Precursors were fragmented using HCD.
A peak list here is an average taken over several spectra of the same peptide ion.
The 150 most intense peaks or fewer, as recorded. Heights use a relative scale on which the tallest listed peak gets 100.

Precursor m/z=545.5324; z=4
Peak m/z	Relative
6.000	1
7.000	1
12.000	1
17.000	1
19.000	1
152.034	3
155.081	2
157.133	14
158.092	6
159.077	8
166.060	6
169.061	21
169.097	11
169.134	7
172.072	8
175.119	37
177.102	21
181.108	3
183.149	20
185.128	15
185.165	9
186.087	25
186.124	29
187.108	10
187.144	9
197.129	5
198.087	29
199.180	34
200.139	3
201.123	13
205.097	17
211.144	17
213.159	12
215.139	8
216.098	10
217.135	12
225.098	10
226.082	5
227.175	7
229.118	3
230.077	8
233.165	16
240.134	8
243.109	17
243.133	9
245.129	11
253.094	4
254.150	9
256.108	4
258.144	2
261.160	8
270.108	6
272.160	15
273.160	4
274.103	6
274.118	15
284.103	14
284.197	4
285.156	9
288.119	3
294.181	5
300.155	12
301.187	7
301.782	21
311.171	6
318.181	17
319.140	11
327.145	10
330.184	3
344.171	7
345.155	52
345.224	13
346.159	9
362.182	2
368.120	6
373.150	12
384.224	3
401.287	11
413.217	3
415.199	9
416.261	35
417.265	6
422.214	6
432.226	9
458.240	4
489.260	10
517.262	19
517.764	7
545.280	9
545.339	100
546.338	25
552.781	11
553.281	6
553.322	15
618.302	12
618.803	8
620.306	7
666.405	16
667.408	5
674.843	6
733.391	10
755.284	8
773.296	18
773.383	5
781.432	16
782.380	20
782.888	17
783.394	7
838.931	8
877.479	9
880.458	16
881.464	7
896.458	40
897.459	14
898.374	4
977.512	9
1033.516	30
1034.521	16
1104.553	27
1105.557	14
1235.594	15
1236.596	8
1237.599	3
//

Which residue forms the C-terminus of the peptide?
Arginine (R)

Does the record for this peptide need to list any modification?
No, there is none to report.

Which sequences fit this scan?
  ANGFLIGSALMAHDDLHAAVR, probability 99%

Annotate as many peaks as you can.
y8 = 896.458; y1 = 175.119; y4 = 416.261; y9 = 1033.516; internal-GSA-H2O = 198.087; y10 = 1104.553; b2 = 186.087; b2-NH3 = 169.061; y9++ = 517.262; b3 = 243.109; internal-GFL = 318.181; y6 = 666.405; y7 = 781.432; y9 M+1 = 1034.521; y5 = 553.322; internal-SAL = 272.160; y11 = 1235.594; y8 M+1 = 897.459; y10 M+1 = 1105.557; y3 = 345.224; y11++ = 618.302; b4-NH3 = 373.150; y10++ = 552.781; internal-NGF = 319.140; b3-H2O = 225.098; internal-GSA = 216.098; internal-SAL-H2O = 254.150; internal-NGFL = 432.226; y11++ M+1 = 618.803; y16++ = 838.931; internal-IGS-H2O = 240.134; y11 M+1 = 1236.596; y9++ M+1 = 517.764; y12++ = 674.843; internal-HDD = 368.120; a2 = 158.092; y4 M+1 = 417.265; y10++ M+1 = 553.281; y6 M+1 = 667.408; b3-NH3 = 226.082; y15-H2O++ = 773.383; internal-LIG = 284.197; internal-SAL M+1 = 273.160; y11 M+2 = 1237.599; internal-IGS = 258.144

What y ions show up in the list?
y1, y3, y4, y5, y6, y7, y8, y9, y10, y11, y12 and y16.